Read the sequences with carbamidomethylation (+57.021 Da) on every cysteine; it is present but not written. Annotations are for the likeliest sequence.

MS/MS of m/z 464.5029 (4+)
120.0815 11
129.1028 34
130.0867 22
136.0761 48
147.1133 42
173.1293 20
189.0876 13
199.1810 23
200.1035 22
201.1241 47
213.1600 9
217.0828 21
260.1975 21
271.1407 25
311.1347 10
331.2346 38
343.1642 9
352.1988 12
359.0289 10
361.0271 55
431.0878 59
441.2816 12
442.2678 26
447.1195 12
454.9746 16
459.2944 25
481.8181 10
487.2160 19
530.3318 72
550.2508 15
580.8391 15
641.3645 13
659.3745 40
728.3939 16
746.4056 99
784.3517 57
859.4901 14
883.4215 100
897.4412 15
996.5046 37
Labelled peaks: y1-H2O (129.1028), y1-NH3 (130.0867), immonium Y (136.0761), y1 (147.1133), int. IS-CO (173.1293), int. SE-CO (189.0876), int. AQ (200.1035), int. IS (201.1241), int. VL (213.1600), int. SE (217.0828), y2 (260.1975), int. AQA (271.1407), y3 (331.2346), y4-H2O (441.2816), y4-NH3 (442.2678), y4 (459.2944), y5 (530.3318), b4 (550.2508), y6-H2O (641.3645), y6 (659.3745), y7-H2O (728.3939), y7 (746.4056), b6 (784.3517), y8 (859.4901), b7 (883.4215), b8 (996.5046)
Sequence: YKEEYAVLISEAQAIK
Assignment confidence: high
Alternative assignments: none found
PTMs: none
Molecular formula: C85H135N19O27
Calculated monoisotopic mass: 1853.9775 Da
Mass error: +2.7 ppm
Explained intensity: 76%
Source protein: Cytoplasmic dynein 1 heavy chain 1 (DYNC1H1, Q14204)
Observed mass: 1853.982 Da
Order not fixed by the main ion series: Y1-E4, Y5-A6

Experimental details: The sample was taken from Homo sapiens. The digest was prepared with trypsin. These are HCD spectra.